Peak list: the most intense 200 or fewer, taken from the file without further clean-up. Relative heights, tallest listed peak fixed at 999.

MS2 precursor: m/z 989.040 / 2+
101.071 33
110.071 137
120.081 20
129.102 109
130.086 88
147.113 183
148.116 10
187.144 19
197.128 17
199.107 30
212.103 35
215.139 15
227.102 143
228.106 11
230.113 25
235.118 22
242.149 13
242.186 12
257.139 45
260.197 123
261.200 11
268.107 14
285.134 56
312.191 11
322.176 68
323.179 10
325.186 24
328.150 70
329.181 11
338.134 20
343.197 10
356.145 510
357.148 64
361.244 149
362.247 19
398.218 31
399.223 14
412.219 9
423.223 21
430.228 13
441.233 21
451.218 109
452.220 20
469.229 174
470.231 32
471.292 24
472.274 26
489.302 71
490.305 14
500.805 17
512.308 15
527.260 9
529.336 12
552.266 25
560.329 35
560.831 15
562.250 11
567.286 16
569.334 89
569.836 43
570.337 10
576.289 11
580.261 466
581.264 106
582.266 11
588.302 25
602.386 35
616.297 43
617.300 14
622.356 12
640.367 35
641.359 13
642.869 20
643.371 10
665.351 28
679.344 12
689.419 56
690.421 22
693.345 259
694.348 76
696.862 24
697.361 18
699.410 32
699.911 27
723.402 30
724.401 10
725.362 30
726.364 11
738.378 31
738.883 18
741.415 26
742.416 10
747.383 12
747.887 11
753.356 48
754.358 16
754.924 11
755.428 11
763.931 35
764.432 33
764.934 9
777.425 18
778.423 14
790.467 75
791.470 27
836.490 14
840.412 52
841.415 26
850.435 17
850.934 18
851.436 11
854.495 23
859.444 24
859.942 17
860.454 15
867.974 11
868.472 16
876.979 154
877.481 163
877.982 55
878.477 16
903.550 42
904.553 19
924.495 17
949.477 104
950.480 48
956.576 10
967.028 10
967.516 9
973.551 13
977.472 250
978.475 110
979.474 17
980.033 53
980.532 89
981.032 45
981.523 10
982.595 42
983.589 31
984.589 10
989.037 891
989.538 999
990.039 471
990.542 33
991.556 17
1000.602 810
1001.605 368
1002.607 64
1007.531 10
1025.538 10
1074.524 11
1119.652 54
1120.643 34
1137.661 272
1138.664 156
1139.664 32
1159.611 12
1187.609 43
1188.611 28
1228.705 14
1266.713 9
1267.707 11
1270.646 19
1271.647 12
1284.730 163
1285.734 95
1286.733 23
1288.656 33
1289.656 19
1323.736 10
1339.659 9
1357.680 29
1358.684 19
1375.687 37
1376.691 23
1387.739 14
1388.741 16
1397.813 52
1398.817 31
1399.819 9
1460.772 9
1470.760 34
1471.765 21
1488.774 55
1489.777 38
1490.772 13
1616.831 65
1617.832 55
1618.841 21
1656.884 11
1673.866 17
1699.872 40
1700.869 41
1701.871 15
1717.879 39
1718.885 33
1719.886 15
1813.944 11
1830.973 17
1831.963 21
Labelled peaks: immonium Q (101.07), immonium H (110.07), immonium F (120.08), y1-H2O+ (129.10), y1-NH3+ (130.09), y1+ (147.11), y1+ iso1 (148.12), LT-CO internal (187.14), a2+ (197.13), PE-CO internal (199.11), QT-H2O internal (212.10), LT internal (215.14), PE internal (227.10), PE internal iso1 (228.11), QT internal (230.11), HP internal (235.12), LQ internal (242.15), y2-H2O+ (242.19), FH-CO internal (257.14), y2+ (260.20), y2+ iso1 (261.20), FH internal (285.13), PLT internal (312.19), b3+ (322.18), b3+ iso1 (323.18), LQT-H2O internal (325.19), SLQ internal (329.18), PEE-H2O internal (338.13), LQT internal (343.20), PEE internal (356.15), PEE internal iso1 (357.15), y3+ (361.24), y3+ iso1 (362.25), LFH internal (398.22), PLTS internal (399.22), a4+ (423.22), TSLQ internal (430.23), b4+ (451.22), b4+ iso1 (452.22), LPEE internal (469.23), LPEE internal iso1 (470.23), y4-H2O+ (471.29), y4-NH3+ (472.27), y4+ (489.30), y4+ iso1 (490.31), y9++ (500.81), PLTSL internal (512.31), ELFH internal (527.26), a5+ (552.27), y10-H2O++ (560.33), y10-H2O++ iso1 (560.83), b5-H2O+ (562.25), y10++ (569.33), y10++ iso1 (569.84), y10++ iso2 (570.34), b5+ (580.26), b5+ iso1 (581.26), b5+ iso2 (582.27), y5+ (602.39), PEELF internal (616.30), PEELF internal iso1 (617.30), PLTSLQ internal (640.37), y11++ (642.87), y11++ iso1 (643.37), a6+ (665.35), b12-H2O++ (679.34), y6+ (689.42), y6+ iso1 (690.42), b6+ (693.35), b6+ iso1 (694.35), y12++ (699.41), y12++ iso1 (699.91), PEELFH internal (753.36), PEELFH internal iso1 (754.36), y13-H2O++ (754.92), y13-H2O++ iso1 (755.43), y13++ (763.93), y13++ iso1 (764.43), y13++ iso2 (764.93), y7+ (790.47), y7+ iso1 (791.47), b7+ (840.41), b7+ iso1 (841.42), b15-H2O++ (850.44), b15-H2O++ iso1 (850.93), b15-H2O++ iso2 (851.44), b15++ (859.44), b15++ iso1 (859.94), y15-H2O++ (867.97), y15-NH3++ (868.47), y15++ (876.98), y15++ iso1 (877.48), y15++ iso2 (877.98), y15++ iso3 (878.48), y8+ (903.55), y8+ iso1 (904.55), a8+ (949.48), a8+ iso1 (950.48), b8+ (977.47), b8+ iso1 (978.48), b8+ iso2 (979.47), precursor-H2O++ (980.03), precursor-NH3++ (980.53), precursor-NH3++ iso1 (981.03), y9-H2O+ (982.60), precursor++ (989.04), precursor++ iso1 (989.54), precursor++ iso2 (990.04), precursor++ iso3 (990.54), y9+ (1000.60), y9+ iso1 (1001.61), y9+ iso2 (1002.61), b9+ (1074.52), y10-H2O+ (1119.65), y10+ (1137.66), y10+ iso1 (1138.66), y10+ iso2 (1139.66), a10+ (1159.61), b10+ (1187.61), b10+ iso1 (1188.61), y11-H2O+ (1266.71), y11-NH3+ (1267.71), b11-H2O+ (1270.65), b11-H2O+ iso1 (1271.65), y11+ (1284.73), y11+ iso1 (1285.73), y11+ iso2 (1286.73), b11+ (1288.66), b11+ iso1 (1289.66), b12-H2O+ (1357.68), b12-H2O+ iso1 (1358.68), b12+ (1375.69), b12+ iso1 (1376.69), y12+ (1397.81), y12+ iso1 (1398.82), y12+ iso2 (1399.82), a13+ (1460.77), b13-H2O+ (1470.76), b13-H2O+ iso1 (1471.77), b13+ (1488.77), b13+ iso1 (1489.78), b13+ iso2 (1490.77), b14+ (1616.83), b14+ iso1 (1617.83), b14+ iso2 (1618.84), b15-H2O+ (1699.87), b15-H2O+ iso1 (1700.87), b15-H2O+ iso2 (1701.87), b15+ (1717.88), b15+ iso1 (1718.89), b15+ iso2 (1719.89), b16-NH3+ (1813.94), b16+ (1830.97), b16+ iso1 (1831.96)
Peptide matches:
1. [Gln->pyro-Glu]-QLPEELFHPLTSLQTLK 0.99
Modifications: cyclisation to pyroglutamate on the N-terminus; Formula: C92H145N21O27; Bond coverage: 15 of 16; Protein: Carboxypeptidase N subunit 2 (CPN2, P22792); Taxon: Homo sapiens; Measured neutral mass: 1976.065 Da

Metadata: The sample derives from Homo sapiens. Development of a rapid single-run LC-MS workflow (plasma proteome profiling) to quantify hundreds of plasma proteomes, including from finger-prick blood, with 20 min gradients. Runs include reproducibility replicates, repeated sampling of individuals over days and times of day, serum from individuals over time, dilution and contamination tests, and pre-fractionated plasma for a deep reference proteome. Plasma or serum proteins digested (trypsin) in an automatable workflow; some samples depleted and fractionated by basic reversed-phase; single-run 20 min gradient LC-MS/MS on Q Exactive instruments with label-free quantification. Experimental condition: extract: depleted plasma, basic reversed-phase peptide fraction; fraction: 7. Fragmentation by HCD.